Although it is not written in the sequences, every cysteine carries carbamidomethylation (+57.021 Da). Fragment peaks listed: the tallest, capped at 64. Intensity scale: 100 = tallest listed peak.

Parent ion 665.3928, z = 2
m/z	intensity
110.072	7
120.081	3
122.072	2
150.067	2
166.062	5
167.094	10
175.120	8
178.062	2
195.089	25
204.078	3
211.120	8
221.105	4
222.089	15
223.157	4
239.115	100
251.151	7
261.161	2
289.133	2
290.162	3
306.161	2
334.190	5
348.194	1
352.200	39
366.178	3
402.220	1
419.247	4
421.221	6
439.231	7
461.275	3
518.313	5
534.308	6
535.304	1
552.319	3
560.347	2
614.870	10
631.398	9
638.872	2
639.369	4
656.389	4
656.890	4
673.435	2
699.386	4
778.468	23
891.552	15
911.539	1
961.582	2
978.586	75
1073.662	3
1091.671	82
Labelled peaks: imm. H at 110.072, imm. F at 120.081, y1 at 175.120, a2 at 211.120, b2-H2O at 221.105, internal HL-CO at 223.157, b2 at 239.115, internal HL at 251.151, internal LF at 261.161, y2-NH3 at 289.133, y2 at 306.161, b3-H2O at 334.190, internal SLF at 348.194, b3 at 352.200, y3-NH3 at 402.220, y3 at 419.247, b4-H2O at 421.221, b4 at 439.231, internal LSLF at 461.275, y4 at 518.313, b5-H2O at 534.308, b5 at 552.319, y10++ at 614.870, y5 at 631.398, parent-H2O++ at 656.389, parent-H2O++ M+1 at 656.890, b6 at 699.386, y6 at 778.468, y7 at 891.552, b8 at 911.539, y8 at 978.586, y9-H2O at 1073.662, y9 at 1091.671
Peptide call: THLSLFIVIMR
Certainty: almost certain
Modified residues: none; Calculated mass: 1328.7639 Da; Precursor mass error: +5.4 ppm; Cleavages seen: 10 of 10; From protein: TNF receptor-associated factor 1 (TRAF1, Q13077); Species: Homo sapiens; Residues the ladder does not order: none

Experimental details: The origin of the sample is Homo sapiens. Peptides were generated by digestion with trypsin. Fragmentation: HCD.